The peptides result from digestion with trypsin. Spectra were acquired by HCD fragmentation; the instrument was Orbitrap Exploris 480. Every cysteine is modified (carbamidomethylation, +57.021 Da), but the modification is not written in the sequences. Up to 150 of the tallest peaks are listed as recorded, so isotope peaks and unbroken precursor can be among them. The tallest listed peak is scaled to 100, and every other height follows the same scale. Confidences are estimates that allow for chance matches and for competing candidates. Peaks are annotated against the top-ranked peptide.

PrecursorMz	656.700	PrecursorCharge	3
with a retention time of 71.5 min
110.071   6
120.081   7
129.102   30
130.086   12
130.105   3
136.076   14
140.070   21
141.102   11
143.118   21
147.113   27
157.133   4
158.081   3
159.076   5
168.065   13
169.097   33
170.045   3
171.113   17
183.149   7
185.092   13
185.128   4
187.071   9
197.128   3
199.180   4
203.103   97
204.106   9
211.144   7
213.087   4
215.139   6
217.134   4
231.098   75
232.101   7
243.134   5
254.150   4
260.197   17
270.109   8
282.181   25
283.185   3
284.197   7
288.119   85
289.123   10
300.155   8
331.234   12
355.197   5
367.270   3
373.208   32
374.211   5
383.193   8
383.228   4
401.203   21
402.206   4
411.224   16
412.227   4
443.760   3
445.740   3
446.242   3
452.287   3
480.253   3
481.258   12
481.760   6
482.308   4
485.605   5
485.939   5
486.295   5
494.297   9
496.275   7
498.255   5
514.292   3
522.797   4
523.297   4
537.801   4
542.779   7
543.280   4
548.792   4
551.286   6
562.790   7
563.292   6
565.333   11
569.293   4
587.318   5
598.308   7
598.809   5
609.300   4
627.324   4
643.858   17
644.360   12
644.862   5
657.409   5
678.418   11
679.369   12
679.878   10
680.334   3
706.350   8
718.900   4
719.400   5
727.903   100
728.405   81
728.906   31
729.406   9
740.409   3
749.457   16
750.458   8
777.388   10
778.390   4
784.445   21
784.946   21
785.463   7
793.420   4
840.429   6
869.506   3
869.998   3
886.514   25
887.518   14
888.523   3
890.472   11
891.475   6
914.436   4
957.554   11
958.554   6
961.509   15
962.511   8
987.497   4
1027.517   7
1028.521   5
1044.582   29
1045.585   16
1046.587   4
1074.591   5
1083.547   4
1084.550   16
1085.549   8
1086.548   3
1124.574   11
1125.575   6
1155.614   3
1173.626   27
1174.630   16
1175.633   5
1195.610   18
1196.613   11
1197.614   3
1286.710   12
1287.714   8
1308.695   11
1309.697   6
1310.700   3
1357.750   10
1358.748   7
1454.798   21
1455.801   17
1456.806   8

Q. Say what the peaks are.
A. y1 +K at 147.11 | y2 +L at 260.20 | y3 +A at 331.23 | y4 +Y at 494.30 | y5 +A at 565.33 | y6 +L at 678.42 | y7 +A at 749.46 | y8 +H at 886.51 | y8²⁺ at 443.76 | y9 +A at 957.55 | y10 +S at 1044.58 | y10²⁺ at 522.80 | y11 +E at 1173.63 | y11²⁺ at 587.32 | y12 +L at 1286.71 | y12²⁺ at 643.86 | y13 +A at 1357.75 | y14 +P at 1454.80 | y14²⁺ at 727.90 | y15²⁺ +L at 784.45 | y17²⁺ +GI at 869.51 | b2 +TE at 231.10 | b3 +G at 288.12 | b4 +I at 401.20 | b5 +L at 514.29 | y1-H2O at 129.10 | y1-NH3 at 130.09 | y11-H2O at 1155.61 | y14-H2O²⁺ at 718.90 | b2-H2O at 213.09 | b3-H2O at 270.11 | b4-H2O at 383.19 | b5-H2O at 496.28 | a2 at 203.10 | a4 at 373.21 | a5 at 486.30 | int PA-CO at 141.10 | int GI-CO at 143.12 | int AL-CO at 157.13 | int SA at 159.08 | int PA at 169.10 | int GI at 171.11 | int LP-CO at 183.15 | int AL at 185.13 | int EG at 187.07 | int LP at 211.14 | int LE-CO at 215.14 | int LE at 243.13 | int LPA at 282.18 | int GIL at 284.20 | int EGI at 300.16 | int PALE at 411.22 | int PALES at 498.26 | int PALESA at 569.29 | imm(H) at 110.07 | imm(Y) at 136.08 | y1-H2O iso1 at 130.11 | a2 iso1 at 204.11 | b2 iso1 at 232.10 | int LPA iso1 at 283.19 | b3 iso1 at 289.12 | a4 iso1 at 374.21 | b4 iso1 at 402.21 | int PALE iso1 at 412.23 | y10²⁺ iso1 at 523.30 | y12²⁺ iso1 at 644.36 | y12²⁺ iso2 at 644.86 | y14-H2O²⁺ iso1 at 719.40 | y14²⁺ iso1 at 728.41 | y14²⁺ iso2 at 728.91 | y14²⁺ iso3 at 729.41 | y7 iso1 at 750.46 | y15²⁺ iso1 at 784.95 | y8 iso1 at 887.52 | y8 iso2 at 888.52 | y9 iso1 at 958.55 | y10 iso1 at 1045.59 | y10 iso2 at 1046.59 | y11 iso1 at 1174.63 | y11 iso2 at 1175.63 | y12 iso1 at 1287.71 | y13 iso1 at 1358.75 | y14 iso1 at 1455.80 | y14 iso2 at 1456.81

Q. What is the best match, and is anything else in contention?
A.
- TEGILPALESAHALAYALK, 0.99

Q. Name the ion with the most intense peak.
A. The peak at m/z 727.903 comes from y14²⁺, that is, the last 14 residues (PALESAHALAYALK), charge 2+.

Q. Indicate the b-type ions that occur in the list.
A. b2, b3, b4 and b5.

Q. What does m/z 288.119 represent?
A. The m/z 288.119 peak is b3, meaning the first 3 residues (TEG), charge 1+.